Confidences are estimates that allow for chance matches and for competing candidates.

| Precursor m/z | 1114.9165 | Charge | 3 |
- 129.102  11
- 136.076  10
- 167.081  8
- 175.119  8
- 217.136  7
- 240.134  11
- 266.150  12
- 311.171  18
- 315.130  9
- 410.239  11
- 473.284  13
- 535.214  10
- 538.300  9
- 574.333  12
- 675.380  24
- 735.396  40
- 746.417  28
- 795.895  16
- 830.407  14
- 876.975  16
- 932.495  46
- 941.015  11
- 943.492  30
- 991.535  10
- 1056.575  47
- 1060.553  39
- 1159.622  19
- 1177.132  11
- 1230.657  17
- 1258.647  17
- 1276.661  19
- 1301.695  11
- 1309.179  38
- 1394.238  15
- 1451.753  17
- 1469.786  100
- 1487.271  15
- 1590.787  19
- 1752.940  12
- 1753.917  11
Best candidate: KLADVCEALIGYGQEPSVPAAAVQWATTGIQR
Confidence: very high
PTMs: none
Calculated mass: 3341.7078 Da
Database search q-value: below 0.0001
Protein's organism: Akkermansia muciniphila
Precursor neutral mass: 3341.728 Da
Labelled peaks: 175.12 y1 | 473.28 y4 | 574.33 y5 | 675.38 y6 | 746.42 y7 | 932.50 y8 | 1060.55 y9 | 1159.62 y10 | 1230.66 y11 | 1301.70 y12 | 1469.79 y14 | 735.40 y14 2+ | 1752.94 y17 | 876.98 y17 2+ | 830.41 b8 | 943.49 b9 | 1056.58 b10 | 1276.66 b12 | 1590.79 b15 | 795.90 b15 2+ | 410.24 b4-H2O | 1258.65 b12-H2O | 240.13 PAA internal | 311.17 PAAA internal | 315.13 GQE internal | 538.30 PAAAVQ internal | 136.08 imm(Y)

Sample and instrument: The material is from Akkermansia muciniphila ATCC BAA-835. Recorded for this sample: strain: MucT (ATCC BAA-835); material: cells; medium: basal medium; treatment: vehicle control; time: 21 h. The protease used was trypsin. Fragmentation: HCD; instrument: Orbitrap Exploris 480.